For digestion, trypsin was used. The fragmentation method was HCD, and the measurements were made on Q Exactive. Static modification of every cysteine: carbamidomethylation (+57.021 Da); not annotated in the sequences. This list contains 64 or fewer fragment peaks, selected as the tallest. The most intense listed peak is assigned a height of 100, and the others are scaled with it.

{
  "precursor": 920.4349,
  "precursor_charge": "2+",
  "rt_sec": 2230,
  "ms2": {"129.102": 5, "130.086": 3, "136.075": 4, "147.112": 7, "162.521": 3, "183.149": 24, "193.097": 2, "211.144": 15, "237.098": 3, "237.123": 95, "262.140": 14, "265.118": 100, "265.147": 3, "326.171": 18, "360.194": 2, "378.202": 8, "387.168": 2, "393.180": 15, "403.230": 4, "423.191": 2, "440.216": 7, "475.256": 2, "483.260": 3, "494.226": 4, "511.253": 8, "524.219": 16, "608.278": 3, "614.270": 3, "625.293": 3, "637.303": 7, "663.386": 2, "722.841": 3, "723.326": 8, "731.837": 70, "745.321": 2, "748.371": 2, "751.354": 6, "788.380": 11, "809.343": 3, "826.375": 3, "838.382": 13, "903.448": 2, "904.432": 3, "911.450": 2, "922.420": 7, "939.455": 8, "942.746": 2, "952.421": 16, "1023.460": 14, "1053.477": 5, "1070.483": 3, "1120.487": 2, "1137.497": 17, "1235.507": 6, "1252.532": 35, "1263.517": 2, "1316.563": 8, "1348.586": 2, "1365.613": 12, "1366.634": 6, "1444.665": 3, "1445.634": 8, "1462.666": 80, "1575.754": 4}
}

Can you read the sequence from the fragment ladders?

Precursor (2+) at m/z 920.4349: neutral mass 1838.855 Da.

y series, C-terminal end first, starting from the mass of water plus a proton (19.018):
y1 147.112: +128.094 = K
y2 262.140: +115.028 = D
y3 393.180: +131.040 = M
y4 524.219: +131.039 = M
y5 637.303: +113.084 = L/I
y6 751.354: +114.051 = N
y7 838.382: +87.028 = S
y8 952.421: +114.039 = N
y9 1023.460: +71.039 = A
y10 1137.497: +114.037 = N
y11 1252.532: +115.035 = D
y12 1365.613: +113.081 = L/I
y13 1462.666: +97.053 = P
y14 1575.754: +113.088 = L/I
Last y -> MH+ (whole peptide): 264.11 = perhaps T + Y (order unknown)

Reading the b ions from the N-terminus, with a proton (1.007) as the start:
b2 265.118: +264.111 = perhaps T + Y (order unknown)
b3 378.202: +113.084 = L/I
b4 475.256: +97.054 = P

These singly charged ions give only part of the sequence: <264.111>LPLDNANSNLMMDK. I and L are not distinguished.

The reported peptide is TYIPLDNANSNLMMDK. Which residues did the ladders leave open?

264.111 Da is TY, whose residues add up to 264.111.
Its calculated mass is 1838.854 Da, and the precursor gives 1838.855.

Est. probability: 0.99
Fragment assignments: 265.12 is b2, 237.12 is a2, 1462.67 is y13, 731.84 is y13(2+), 1252.53 is y11, 183.15 is int(IP-CO), 326.17 is int(PLD), 1137.50 is y10, 952.42 is y8, 524.22 is y4, 393.18 is y3, 211.14 is int(IP), 1023.46 is y9, 262.14 is y2, 838.38 is y7, 1365.61 is y12, 788.38 is y14(2+), 723.33 is y13-NH3(2+), 1445.63 is y13-NH3, 511.25 is int(PLDNA), 378.20 is b3, 637.30 is y5, 440.22 is int(PLDN), 147.11 is y1, 751.35 is y6, 1235.51 is y11-NH3, 129.10 is y1-H2O, 136.08 is immonium Y, 1575.75 is y14, 1444.67 is y13-H2O, 130.09 is y1-NH3, 625.29 is int(PLDNAN), 1120.49 is y10-NH3, 1348.59 is y12-NH3, 475.26 is b4, 360.19 is b3-H2O